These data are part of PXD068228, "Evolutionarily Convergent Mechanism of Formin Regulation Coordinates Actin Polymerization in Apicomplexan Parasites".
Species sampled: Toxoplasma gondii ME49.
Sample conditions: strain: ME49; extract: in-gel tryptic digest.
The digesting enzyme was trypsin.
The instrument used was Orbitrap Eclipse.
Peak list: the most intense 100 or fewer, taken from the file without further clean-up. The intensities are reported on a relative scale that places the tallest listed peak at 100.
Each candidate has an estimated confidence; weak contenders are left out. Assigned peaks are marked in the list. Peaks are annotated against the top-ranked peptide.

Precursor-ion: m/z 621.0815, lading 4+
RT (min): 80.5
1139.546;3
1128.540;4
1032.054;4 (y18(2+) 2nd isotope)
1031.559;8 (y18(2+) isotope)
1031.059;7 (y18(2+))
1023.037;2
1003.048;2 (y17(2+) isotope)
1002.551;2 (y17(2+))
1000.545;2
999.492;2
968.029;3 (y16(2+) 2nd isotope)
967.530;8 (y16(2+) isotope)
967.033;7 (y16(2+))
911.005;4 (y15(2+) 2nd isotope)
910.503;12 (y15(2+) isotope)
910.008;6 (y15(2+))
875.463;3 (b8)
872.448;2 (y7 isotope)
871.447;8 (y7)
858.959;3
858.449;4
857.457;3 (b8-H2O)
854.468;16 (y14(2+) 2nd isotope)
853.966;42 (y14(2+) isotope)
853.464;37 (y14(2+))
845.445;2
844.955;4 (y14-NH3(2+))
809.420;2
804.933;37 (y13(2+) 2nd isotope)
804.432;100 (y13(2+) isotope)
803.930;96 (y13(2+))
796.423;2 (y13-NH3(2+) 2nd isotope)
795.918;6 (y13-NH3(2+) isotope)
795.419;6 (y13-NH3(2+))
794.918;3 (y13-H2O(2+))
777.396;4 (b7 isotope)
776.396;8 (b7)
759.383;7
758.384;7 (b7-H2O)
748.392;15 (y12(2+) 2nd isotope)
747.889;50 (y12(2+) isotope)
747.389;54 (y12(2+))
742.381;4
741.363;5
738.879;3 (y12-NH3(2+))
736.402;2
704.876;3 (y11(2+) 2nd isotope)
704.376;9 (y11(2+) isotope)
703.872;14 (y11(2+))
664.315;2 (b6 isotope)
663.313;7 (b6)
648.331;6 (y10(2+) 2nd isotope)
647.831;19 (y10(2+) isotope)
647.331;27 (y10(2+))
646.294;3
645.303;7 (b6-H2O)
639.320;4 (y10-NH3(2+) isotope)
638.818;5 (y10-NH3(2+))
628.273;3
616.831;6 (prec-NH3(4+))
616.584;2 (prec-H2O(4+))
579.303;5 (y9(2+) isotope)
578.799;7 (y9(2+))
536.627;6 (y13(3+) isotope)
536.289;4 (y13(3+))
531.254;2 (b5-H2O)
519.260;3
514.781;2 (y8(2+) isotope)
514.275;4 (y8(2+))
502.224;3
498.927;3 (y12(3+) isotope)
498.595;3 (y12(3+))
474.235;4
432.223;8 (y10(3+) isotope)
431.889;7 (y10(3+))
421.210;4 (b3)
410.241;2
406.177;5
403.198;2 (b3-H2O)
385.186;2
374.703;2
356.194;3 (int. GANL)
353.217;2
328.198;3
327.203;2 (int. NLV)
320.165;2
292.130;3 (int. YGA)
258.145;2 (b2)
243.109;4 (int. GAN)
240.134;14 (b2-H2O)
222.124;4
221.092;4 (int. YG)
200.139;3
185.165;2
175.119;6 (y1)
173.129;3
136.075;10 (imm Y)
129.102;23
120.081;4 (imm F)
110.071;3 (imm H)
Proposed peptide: EKYGANLVLSIHERPTGFFFR (99%)
PTMs: none | Monoisotopic mass: 2480.2965 Da | Matched intensity: 87% | Cleavages seen: 14 of 20 | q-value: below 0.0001 | Observed mass: 2480.297 Da | Residues the ladder does not order: E1-K2, P15-F20